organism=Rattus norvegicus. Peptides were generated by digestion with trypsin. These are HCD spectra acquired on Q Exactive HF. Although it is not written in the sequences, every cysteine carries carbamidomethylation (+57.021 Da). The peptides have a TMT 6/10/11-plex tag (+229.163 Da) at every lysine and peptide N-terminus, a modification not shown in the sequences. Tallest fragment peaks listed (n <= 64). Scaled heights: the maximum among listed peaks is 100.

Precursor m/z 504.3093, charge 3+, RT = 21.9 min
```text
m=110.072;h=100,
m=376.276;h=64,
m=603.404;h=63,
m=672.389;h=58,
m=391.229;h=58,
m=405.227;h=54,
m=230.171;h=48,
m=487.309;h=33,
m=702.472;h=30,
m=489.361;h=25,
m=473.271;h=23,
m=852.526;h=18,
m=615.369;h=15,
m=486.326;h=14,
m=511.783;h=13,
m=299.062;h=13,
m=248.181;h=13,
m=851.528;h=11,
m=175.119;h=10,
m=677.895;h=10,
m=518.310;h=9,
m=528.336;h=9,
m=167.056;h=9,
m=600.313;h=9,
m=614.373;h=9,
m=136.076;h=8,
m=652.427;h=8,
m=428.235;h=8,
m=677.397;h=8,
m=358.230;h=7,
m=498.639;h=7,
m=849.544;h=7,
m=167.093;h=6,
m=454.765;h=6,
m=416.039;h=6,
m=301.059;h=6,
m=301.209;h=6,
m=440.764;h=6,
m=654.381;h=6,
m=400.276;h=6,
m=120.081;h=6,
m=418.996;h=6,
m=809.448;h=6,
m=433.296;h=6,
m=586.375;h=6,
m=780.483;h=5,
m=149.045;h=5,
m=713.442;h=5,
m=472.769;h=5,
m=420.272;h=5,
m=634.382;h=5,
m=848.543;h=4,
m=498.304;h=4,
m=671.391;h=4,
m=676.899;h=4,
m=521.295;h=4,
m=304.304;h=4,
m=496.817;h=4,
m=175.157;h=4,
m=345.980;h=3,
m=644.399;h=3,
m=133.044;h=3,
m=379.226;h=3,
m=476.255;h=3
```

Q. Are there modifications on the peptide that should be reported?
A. No, none to report.

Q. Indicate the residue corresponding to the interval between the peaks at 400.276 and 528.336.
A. The gap comes to 128.060. The residue that fits is glutamine (Q), residue mass 128.059.

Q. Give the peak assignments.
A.
y(1): 376.276
y(2): 489.361
y(3): 603.404
y(4): 702.472
y(5) 2+: 420.272
b(1): 301.209
b(2): 400.276
b(3): 528.336
b(4): 615.369
b(5): 672.389
b(6): 809.448
b(6) 2+: 405.227
b(7) 2+: 454.765
b(8) 2+: 511.783
y(3)-NH3: 586.375
b(5)-H2O: 654.381
precursor-H2O 3+: 498.304
precursor-NH3 3+: 498.639
immonium H: 110.072
whole tag: 230.171

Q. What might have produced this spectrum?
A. AVQSGHVNLK (secure, 99%)

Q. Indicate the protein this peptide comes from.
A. Transcription initiation factor TFIID subunit 7 (Taf7, A0A8I6ABH9), residues 31 to 40.

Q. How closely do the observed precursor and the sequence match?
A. Since the calculated m/z is 504.3084, the error works out to +1.8 ppm.

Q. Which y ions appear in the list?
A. y1, y2, y3, y4 and y5.